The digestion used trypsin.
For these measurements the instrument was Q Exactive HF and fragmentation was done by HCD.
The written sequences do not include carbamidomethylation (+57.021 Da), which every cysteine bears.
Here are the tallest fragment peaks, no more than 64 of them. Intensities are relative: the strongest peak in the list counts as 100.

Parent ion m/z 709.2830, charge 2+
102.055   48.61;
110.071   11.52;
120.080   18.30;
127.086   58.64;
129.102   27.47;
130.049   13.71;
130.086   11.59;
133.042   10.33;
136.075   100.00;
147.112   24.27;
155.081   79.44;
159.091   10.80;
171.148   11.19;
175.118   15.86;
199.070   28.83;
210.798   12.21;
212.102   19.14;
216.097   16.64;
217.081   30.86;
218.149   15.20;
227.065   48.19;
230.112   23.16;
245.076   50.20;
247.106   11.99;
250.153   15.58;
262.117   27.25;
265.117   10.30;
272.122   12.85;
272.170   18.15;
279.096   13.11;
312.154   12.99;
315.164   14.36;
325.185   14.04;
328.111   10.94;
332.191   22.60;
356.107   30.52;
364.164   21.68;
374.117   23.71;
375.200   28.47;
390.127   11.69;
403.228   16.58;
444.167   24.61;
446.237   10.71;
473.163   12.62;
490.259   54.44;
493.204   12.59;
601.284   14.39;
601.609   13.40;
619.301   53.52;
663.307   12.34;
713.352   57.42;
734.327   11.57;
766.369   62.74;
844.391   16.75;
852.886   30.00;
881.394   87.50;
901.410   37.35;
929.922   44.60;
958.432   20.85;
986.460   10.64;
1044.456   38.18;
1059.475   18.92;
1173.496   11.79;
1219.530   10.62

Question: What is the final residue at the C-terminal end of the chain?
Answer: Lysine (K).

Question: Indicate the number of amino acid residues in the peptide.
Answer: Peptide length = 12 residues.

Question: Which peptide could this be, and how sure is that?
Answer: EDEYDFESANAK
Assignment confidence: probable

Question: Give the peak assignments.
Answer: 136.08: immonium Y; 881.39: y8; 766.37: y7; 490.26: y5; 619.30: y6; 245.08: b2; 102.06: a1; 227.07: b2-18; 1044.46: y9; 217.08: a2; 356.11: b3-18; 129.10: y1-18; 147.11: y1; 374.12: b3; 332.19: y3; 120.08: immonium F; 403.23: y4; 218.15: y2; 601.28: y6-18; 315.16: y3-17; 279.10: int(YD); 1173.50: y10; 130.09: y1-17

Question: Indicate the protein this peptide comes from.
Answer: Protein LSM14 homolog A-like (LOC116304728, A0A6P8ITX6, Actinia tenebrosa), residues 280 to 291.

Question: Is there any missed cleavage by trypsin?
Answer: Missed sites: 0.

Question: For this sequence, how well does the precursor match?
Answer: The expected m/z is 709.2913, making the error -11.8 ppm.